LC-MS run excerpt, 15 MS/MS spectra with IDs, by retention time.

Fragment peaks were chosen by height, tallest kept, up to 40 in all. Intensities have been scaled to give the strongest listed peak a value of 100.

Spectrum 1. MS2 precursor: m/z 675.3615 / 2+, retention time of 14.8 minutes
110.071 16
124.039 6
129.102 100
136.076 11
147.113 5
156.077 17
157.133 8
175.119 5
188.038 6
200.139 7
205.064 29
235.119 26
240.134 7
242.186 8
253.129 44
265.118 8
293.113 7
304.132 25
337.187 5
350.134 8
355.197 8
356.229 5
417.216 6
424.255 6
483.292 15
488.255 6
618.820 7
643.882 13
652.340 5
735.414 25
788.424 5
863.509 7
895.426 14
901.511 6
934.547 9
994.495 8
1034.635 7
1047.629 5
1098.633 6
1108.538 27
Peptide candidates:
* YEGVIANKADAAK (confidence 90%)
Calculated monoisotopic mass: 1348.6987 Da
Bond coverage: 5 of 12
Protein match: Diaminopimelate decarboxylase (lysA, A3DD89)
Residues: 339-351
Organism: Acetivibrio thermocellus
Fragment ions: {"147.113": "y1", "788.424": "y8", "901.511": "y9", "293.113": "b2", "350.134": "b3", "129.102": "y1-H2O", "200.139": "y2-H2O", "265.118": "a2", "136.076": "imm(Y)"}

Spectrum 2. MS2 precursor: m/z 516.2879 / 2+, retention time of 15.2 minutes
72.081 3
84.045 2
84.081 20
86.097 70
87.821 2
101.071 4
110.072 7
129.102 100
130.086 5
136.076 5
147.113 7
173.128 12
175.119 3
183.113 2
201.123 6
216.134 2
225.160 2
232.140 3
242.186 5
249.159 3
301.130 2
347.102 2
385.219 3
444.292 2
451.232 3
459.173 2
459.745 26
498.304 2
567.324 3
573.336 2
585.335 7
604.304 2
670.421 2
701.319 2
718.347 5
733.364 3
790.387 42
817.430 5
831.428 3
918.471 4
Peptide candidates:
* IKGC[+57.0215]ELVGR (confidence 99%)
Calculated monoisotopic mass: 1030.5593 Da
Bond coverage: 7 of 8
Protein match: 3-phosphoshikimate 1-carboxyvinyltransferase (aroA, A3DK03)
Residues: 288-296
Organism: Acetivibrio thermocellus
Fragment ions: {"175.119": "y1", "232.140": "y2", "444.292": "y4", "573.336": "y5", "733.364": "y6", "790.387": "y7", "459.745": "y8^2", "242.186": "b2", "451.232": "y8-NH3^2", "225.160": "b2-NH3", "347.102": "internal GC[+57.0215]E", "72.081": "imm(V)", "84.045": "imm(E-H2O)", "84.081": "imm(K-NH3)", "86.097": "imm(L/I)"}

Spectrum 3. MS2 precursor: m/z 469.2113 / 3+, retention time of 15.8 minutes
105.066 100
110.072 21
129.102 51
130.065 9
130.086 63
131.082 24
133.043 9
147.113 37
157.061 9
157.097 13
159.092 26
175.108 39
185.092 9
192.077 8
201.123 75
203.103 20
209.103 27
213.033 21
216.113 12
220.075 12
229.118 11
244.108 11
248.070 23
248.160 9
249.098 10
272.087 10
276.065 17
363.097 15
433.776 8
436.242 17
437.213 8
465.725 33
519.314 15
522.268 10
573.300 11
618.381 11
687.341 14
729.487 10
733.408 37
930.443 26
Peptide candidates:
* SC[+57.0215]DIGWNHSTTK (confidence 99%)
Calculated monoisotopic mass: 1404.6092 Da
Bond coverage: 10 of 11
Fragment ions: {"147.113": "y1", "248.160": "y2", "175.108": "y3^2", "436.242": "y4", "573.300": "y5", "687.341": "y6", "437.213": "y7^2", "930.443": "y8", "465.725": "y8^2", "522.268": "y9^2", "248.070": "b2", "363.097": "b3", "129.102": "y1-H2O", "130.086": "y1-NH3", "220.075": "a2", "185.092": "internal TT-H2O", "201.123": "internal DI-CO", "203.103": "internal TT", "216.113": "internal GW-CO", "229.118": "internal DI", "244.108": "internal GW", "276.065": "internal C[+57.0215]D", "110.072": "imm(H)", "133.043": "imm(C(cam))", "159.092": "imm(W)"}

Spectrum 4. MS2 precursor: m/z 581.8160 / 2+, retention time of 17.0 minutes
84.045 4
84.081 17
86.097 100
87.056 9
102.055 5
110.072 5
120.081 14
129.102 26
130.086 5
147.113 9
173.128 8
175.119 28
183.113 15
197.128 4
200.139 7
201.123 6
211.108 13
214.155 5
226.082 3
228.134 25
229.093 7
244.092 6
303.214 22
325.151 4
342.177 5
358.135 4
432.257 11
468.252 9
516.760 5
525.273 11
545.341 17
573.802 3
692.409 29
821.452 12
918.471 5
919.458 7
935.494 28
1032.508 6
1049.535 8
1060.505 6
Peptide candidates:
* LNNEFIEKR (confidence 99%)
Calculated monoisotopic mass: 1161.6142 Da
Bond coverage: 8 of 8
Protein match: Lipoprotein (Cthe_1098, A3DEF1)
Residues: 234-242
Organism: Acetivibrio thermocellus
Fragment ions: {"175.119": "y1", "303.214": "y2", "432.257": "y3", "545.341": "y4", "692.409": "y5", "821.452": "y6", "935.494": "y7", "468.252": "y7^2", "1049.535": "y8", "525.273": "y8^2", "228.134": "b2", "342.177": "b3", "918.471": "y7-NH3", "1032.508": "y8-NH3", "516.760": "y8-NH3^2", "211.108": "b2-NH3", "325.151": "b3-NH3", "200.139": "a2", "226.082": "internal NE-H2O", "229.093": "internal NN", "244.092": "internal NE", "358.135": "internal NNE", "84.045": "imm(E-H2O)", "84.081": "imm(K-NH3)", "86.097": "imm(L/I)", "87.056": "imm(N)", "102.055": "imm(E)", "120.081": "imm(F)"}

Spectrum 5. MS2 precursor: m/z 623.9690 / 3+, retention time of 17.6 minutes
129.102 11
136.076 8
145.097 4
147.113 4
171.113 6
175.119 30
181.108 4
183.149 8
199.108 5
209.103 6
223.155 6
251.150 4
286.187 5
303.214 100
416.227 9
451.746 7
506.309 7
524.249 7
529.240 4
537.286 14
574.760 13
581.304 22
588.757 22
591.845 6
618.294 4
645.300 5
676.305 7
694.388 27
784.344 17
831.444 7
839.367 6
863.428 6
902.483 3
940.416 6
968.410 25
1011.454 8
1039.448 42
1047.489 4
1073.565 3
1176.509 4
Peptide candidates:
* NFREEYEAHIYDKR (confidence 99%)
Calculated monoisotopic mass: 1868.8806 Da
Bond coverage: 8 of 13
Protein match: NADH dehydrogenase (Quinone) (Cthe_0429, A3DCI8)
Residues: 544-557
Organism: Acetivibrio thermocellus
Fragment ions: {"175.119": "y1", "303.214": "y2", "581.304": "y4", "694.388": "y5", "831.444": "y6", "416.227": "y6^2", "902.483": "y7", "451.746": "y7^2", "676.305": "b5", "839.367": "b6", "968.410": "b7", "1039.448": "b8", "1176.509": "b9", "588.757": "b9^2", "645.300": "b10^2", "784.344": "b12^2", "286.187": "y2-NH3", "940.416": "a7", "1011.454": "a8", "618.294": "prec-NH3^3", "181.108": "internal AH-CO", "209.103": "internal AH", "223.155": "internal HI-CO", "251.150": "internal HI", "529.240": "internal HIYD", "136.076": "imm(Y)"}

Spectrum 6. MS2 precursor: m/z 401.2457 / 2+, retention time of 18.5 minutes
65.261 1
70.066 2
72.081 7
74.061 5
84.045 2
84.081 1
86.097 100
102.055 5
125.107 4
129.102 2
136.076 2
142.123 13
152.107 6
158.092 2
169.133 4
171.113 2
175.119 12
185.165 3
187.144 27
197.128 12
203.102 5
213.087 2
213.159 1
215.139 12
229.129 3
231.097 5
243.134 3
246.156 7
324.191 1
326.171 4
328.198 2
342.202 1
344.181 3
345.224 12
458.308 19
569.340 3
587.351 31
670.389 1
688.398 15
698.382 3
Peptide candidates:
* LTEIAVR (confidence 95%)
Calculated monoisotopic mass: 800.4756 Da
Bond coverage: 5 of 6
Fragment ions: {"175.119": "y1", "345.224": "y3", "458.308": "y4", "587.351": "y5", "688.398": "y6", "215.139": "b2", "344.181": "b3", "158.092": "y1-NH3", "328.198": "y3-NH3", "569.340": "y5-H2O", "670.389": "y6-H2O", "197.128": "b2-H2O", "326.171": "b3-H2O", "187.144": "a2", "171.113": "internal AV", "203.102": "internal TE-CO", "213.087": "internal TE-H2O", "231.097": "internal TE", "243.134": "internal EI", "72.081": "imm(V)", "74.061": "imm(T)", "84.045": "imm(E-H2O)", "86.097": "imm(L/I)", "102.055": "imm(E)"}

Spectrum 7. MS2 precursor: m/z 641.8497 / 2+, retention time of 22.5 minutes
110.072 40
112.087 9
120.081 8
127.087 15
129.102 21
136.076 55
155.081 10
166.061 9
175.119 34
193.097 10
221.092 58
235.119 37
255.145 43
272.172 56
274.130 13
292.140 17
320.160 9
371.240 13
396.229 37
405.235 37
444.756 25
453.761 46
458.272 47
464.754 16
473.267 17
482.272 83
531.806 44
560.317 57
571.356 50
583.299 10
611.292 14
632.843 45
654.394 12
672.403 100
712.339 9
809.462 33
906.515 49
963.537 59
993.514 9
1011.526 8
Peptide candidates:
* YGVGPHTISVPR (confidence 99%)
Calculated monoisotopic mass: 1281.6830 Da
Bond coverage: 11 of 11
Protein match: Biotin and thiamin synthesis associated (Cthe_0654, A3DD60)
Residues: 256-267
Organism: Acetivibrio thermocellus
Fragment ions: {"175.119": "y1", "272.172": "y2", "371.240": "y3", "458.272": "y4", "571.356": "y5", "672.403": "y6", "809.462": "y7", "405.235": "y7^2", "906.515": "y8", "453.761": "y8^2", "963.537": "y9", "482.272": "y9^2", "531.806": "y10^2", "560.317": "y11^2", "221.092": "b2", "320.160": "b3", "611.292": "b6", "712.339": "b7", "1011.526": "b10", "255.145": "y2-NH3", "654.394": "y6-H2O", "396.229": "y7-H2O^2", "444.756": "y8-H2O^2", "473.267": "y9-H2O^2", "993.514": "b10-H2O", "193.097": "a2", "583.299": "a6", "632.843": "prec-H2O^2", "127.087": "internal GP-CO", "155.081": "internal GP", "235.119": "internal PH", "292.140": "internal GPH", "110.072": "imm(H)", "112.087": "imm(R-NH3)", "136.076": "imm(Y)"}

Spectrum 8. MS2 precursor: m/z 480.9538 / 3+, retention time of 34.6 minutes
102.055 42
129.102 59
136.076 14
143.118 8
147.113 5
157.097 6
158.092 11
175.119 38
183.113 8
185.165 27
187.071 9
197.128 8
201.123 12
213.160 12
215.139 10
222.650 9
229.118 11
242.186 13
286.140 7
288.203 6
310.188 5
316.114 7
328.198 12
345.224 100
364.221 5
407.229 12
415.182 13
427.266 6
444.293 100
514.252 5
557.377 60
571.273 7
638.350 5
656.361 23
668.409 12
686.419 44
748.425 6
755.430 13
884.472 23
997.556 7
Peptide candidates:
* LKVGEEVEIVGLR (confidence 98%)
Calculated monoisotopic mass: 1439.8348 Da
Bond coverage: 8 of 12
Protein match: Elongation factor Tu (tuf, B5Y989)
Residues: 247-259
Organism: Coprothermobacter proteolyticus
Fragment ions: {"175.119": "y1", "288.203": "y2", "345.224": "y3", "444.293": "y4", "222.650": "y4^2", "557.377": "y5", "686.419": "y6", "242.186": "b2", "656.361": "b6", "755.430": "b7", "884.472": "b8", "997.556": "b9", "158.092": "y1-NH3", "328.198": "y3-NH3", "427.266": "y4-NH3", "668.409": "y6-H2O", "638.350": "b6-H2O", "129.102": "internal VG-CO", "157.097": "internal VG", "185.165": "internal IV-CO", "187.071": "internal GE", "201.123": "internal EV-CO", "213.160": "internal IV", "229.118": "internal EV", "286.140": "internal VGE", "316.114": "internal GEE", "415.182": "internal VGEE", "102.055": "imm(E)"}

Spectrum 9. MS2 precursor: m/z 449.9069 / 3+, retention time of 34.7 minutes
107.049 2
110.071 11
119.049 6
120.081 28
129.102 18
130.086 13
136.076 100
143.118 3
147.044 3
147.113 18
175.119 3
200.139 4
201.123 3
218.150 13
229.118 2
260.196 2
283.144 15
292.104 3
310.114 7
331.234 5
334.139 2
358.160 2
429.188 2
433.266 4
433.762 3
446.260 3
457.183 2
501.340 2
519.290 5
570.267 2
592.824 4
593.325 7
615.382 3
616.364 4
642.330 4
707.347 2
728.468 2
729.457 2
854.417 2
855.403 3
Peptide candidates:
* YFGDHLNGLLAK (confidence 99%)
Calculated monoisotopic mass: 1346.6983 Da
Bond coverage: 9 of 11
Protein match: Carboxyl-terminal protease (Cthe_1857, A3DGJ9)
Residues: 251-262
Organism: Acetivibrio thermocellus
Fragment ions: {"147.113": "y1", "218.150": "y2", "331.234": "y3", "501.340": "y5", "615.382": "y6", "728.468": "y7", "433.266": "y8^2", "519.290": "y10^2", "592.824": "y11^2", "129.102": "y1-H2O", "130.086": "y1-NH3", "200.139": "y2-H2O", "201.123": "y2-NH3", "358.160": "b6-H2O^2", "283.144": "a2", "310.114": "internal GDH", "457.183": "internal FGDH", "110.071": "imm(H)", "120.081": "imm(F)", "136.076": "imm(Y)"}

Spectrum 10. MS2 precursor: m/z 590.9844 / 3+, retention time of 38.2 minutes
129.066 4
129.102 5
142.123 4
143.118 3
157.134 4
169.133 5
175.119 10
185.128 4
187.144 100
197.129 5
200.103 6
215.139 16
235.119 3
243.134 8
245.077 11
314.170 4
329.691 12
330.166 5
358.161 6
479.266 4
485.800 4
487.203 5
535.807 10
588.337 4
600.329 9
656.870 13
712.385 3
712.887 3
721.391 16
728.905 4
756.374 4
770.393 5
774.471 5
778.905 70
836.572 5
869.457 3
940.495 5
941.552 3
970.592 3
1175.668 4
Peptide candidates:
* TIDELELAIDNNVRR (confidence 99%)
Calculated monoisotopic mass: 1769.9272 Da
Bond coverage: 8 of 14
Protein match: Diaminopimelate decarboxylase (lysA, A3DD89)
Residues: 114-128
Organism: Acetivibrio thermocellus
Fragment ions: {"175.119": "y1", "329.691": "y5^2", "479.266": "y8^2", "535.807": "y9^2", "600.329": "y10^2", "656.870": "y11^2", "721.391": "y12^2", "778.905": "y13^2", "215.139": "b2", "330.166": "b3", "756.374": "y6-NH3", "869.457": "y7-NH3", "940.495": "y8-NH3", "712.385": "y12-H2O^2", "770.393": "y13-NH3^2", "197.129": "b2-H2O", "187.144": "a2", "157.134": "internal LA-CO", "185.128": "internal LA", "243.134": "internal EL", "245.077": "internal DE", "314.170": "internal ELA", "358.161": "internal IDE", "487.203": "internal DELE", "712.887": "y12-H2O^2 13C"}

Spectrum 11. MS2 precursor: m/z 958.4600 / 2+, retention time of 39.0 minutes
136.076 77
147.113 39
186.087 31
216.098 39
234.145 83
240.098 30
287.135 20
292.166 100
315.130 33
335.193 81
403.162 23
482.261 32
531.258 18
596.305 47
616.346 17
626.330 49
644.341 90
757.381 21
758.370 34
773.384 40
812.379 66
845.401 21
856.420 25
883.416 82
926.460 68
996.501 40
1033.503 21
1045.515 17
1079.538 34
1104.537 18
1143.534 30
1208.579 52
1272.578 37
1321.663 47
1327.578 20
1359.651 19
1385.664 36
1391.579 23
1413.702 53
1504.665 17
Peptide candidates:
* [-17.0265]-QQYKLEM[+15.9949]IASENFTSK (confidence 99%)
Calculated monoisotopic mass: 1914.9033 Da
Bond coverage: 13 of 15
Protein match: Serine hydroxymethyltransferase (glyA, F4LR98)
Residues: 22-37
Organism: Tepidanaerobacter acetatoxydans
Fragment ions: {"147.113": "y1", "234.145": "y2", "335.193": "y3", "482.261": "y4", "596.305": "y5", "812.379": "y7", "883.416": "y8", "996.501": "y9", "1143.534": "y10", "1272.578": "y11", "1385.664": "y12", "757.381": "y13^2", "240.098": "b2", "403.162": "b3", "531.258": "b4", "644.341": "b5", "773.384": "b6", "1033.503": "b8", "1104.537": "b9", "1079.538": "y10-CH4SO", "1208.579": "y11-CH4SO", "1321.663": "y12-CH4SO", "626.330": "b5-H2O", "856.420": "b7-CH4SO", "616.346": "a5", "926.460": "prec-CH4SO^2", "292.166": "internal YK", "136.076": "imm(Y)"}

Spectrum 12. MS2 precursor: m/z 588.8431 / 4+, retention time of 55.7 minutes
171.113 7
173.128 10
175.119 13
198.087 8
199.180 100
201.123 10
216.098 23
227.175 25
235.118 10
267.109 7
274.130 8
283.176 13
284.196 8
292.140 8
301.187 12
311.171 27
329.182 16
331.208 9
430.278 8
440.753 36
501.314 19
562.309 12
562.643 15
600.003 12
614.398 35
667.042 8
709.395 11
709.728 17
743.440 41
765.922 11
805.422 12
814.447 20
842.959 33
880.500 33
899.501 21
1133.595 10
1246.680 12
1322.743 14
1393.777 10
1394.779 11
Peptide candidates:
* LLGASIIGPHATDIIHELVVGVK (confidence 90%)
Calculated monoisotopic mass: 2351.3577 Da
Bond coverage: 11 of 22
Protein match: Dihydrolipoyl dehydrogenase (LPD, F4LVP7)
Residues: 401-423
Organism: Tepidanaerobacter acetatoxydans
Fragment ions: {"743.440": "y7", "880.500": "y8", "440.753": "y8^2", "1322.743": "y12", "1393.777": "y13", "765.922": "y14^2", "814.447": "y15^2", "842.959": "y16^2", "562.309": "y16^3", "899.501": "y17^2", "600.003": "y17^3", "709.395": "y21^3", "227.175": "b2", "284.196": "b3", "1246.680": "b13", "199.180": "a2", "562.643": "y16^3 13C", "709.728": "y21^3 13C", "1394.779": "y13 13C"}

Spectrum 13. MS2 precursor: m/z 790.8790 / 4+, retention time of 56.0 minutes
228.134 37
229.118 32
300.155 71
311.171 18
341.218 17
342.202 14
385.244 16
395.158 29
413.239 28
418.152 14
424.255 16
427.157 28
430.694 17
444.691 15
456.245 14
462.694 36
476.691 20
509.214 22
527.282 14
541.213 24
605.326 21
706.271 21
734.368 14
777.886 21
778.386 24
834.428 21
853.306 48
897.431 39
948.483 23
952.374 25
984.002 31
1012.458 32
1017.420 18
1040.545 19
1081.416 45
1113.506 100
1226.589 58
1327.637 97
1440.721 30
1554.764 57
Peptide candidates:
* GM[+15.9949]KEEDM[+15.9949]VEIADLINLTITDYENSKEK (confidence 99%)
Calculated monoisotopic mass: 3159.4839 Da
Bond coverage: 16 of 26
Protein match: Serine hydroxymethyltransferase (glyA, A3DEB1)
Residues: 370-396
Organism: Acetivibrio thermocellus
Fragment ions: {"605.326": "y5", "734.368": "y6", "897.431": "y7", "1012.458": "y8", "1113.506": "y9", "1226.589": "y10", "1327.637": "y11", "1440.721": "y12", "1554.764": "y13", "777.886": "y13^2", "834.428": "y14^2", "948.483": "y16^2", "984.002": "y17^2", "1040.545": "y18^2", "706.271": "b6", "853.306": "b7", "427.157": "b7^2", "952.374": "b8", "476.691": "b8^2", "1081.416": "b9", "541.213": "b9^2", "418.152": "b7-H2O^2", "1017.420": "b9-CH4SO", "228.134": "internal IN", "229.118": "internal VE", "300.155": "internal IAD", "341.218": "internal LIN", "342.202": "internal VEI", "413.239": "internal VEIA", "456.245": "internal DLIN", "778.386": "y13^2 13C"}

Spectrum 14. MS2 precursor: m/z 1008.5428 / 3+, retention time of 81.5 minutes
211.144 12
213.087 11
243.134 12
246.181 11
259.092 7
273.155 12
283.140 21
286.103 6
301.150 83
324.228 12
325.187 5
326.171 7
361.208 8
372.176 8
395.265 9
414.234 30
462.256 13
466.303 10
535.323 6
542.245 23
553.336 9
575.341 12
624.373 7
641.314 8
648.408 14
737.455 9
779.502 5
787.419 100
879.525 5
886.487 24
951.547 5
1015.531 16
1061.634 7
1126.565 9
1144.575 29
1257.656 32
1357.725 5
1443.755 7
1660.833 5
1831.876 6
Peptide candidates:
* NSVLPIIAASILGDSESVIEEVPDLTDVK (confidence 99%)
Calculated monoisotopic mass: 3022.5962 Da
Bond coverage: 16 of 28
Protein match: UDP-N-acetylglucosamine 1-carboxyvinyltransferase (murA, A3DIN6)
Residues: 23-51
Organism: Acetivibrio thermocellus
Fragment ions: {"246.181": "y2", "361.208": "y3", "462.256": "y4", "575.341": "y5", "787.419": "y7", "886.487": "y8", "1015.531": "y9", "1144.575": "y10", "1257.656": "y11", "1443.755": "y13", "1831.876": "y17", "301.150": "b3", "414.234": "b4", "624.373": "b6", "737.455": "b7", "879.525": "b9", "1126.565": "y10-H2O", "283.140": "b3-H2O", "1061.634": "b11-H2O", "273.155": "a3", "211.144": "internal LP", "213.087": "internal PD", "243.134": "internal IE", "259.092": "internal EE", "324.228": "internal LPI", "326.171": "internal EVP", "372.176": "internal IEE", "395.265": "internal PIIA", "466.303": "internal PIIAA", "542.245": "internal PDLTD", "553.336": "internal PIIAAS", "641.314": "internal PDLTDV"}

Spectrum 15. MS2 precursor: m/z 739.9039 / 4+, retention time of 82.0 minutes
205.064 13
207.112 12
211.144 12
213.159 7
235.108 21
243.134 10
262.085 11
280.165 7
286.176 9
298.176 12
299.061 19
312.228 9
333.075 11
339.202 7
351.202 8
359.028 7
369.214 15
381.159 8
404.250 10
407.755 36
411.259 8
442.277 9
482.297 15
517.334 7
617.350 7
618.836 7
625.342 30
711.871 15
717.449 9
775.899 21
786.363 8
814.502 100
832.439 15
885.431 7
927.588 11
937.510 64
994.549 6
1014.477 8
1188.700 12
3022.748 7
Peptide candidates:
* ALTTITDLASM[+15.9949]FALGVM[+15.9949]GGFIPSILASVK (confidence 90%)
Calculated monoisotopic mass: 2955.5701 Da
Bond coverage: 7 of 28
Protein match: PTS system fructose/mannose-specific IIC component (COPRO5265_1497, B5Y675)
Residues: 442-470
Organism: Coprothermobacter proteolyticus
Fragment ions: {"404.250": "y4", "517.334": "y5", "717.449": "y7", "814.502": "y8", "407.755": "y8^2", "927.588": "y9", "1188.700": "y12", "286.176": "b3", "369.214": "b4-H2O", "482.297": "b5-H2O", "262.085": "internal M[+15.9949]GG", "280.165": "internal IPS-H2O", "298.176": "internal IPS", "411.259": "internal IPSI"}

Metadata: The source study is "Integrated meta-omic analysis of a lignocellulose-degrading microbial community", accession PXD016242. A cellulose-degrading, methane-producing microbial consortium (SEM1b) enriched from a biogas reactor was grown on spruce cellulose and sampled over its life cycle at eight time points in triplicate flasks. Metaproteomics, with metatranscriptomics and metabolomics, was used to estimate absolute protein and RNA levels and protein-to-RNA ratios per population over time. Digestion of the proteins employed trypsin. Note that the data were acquired on Q Exactive with HCD fragmentation.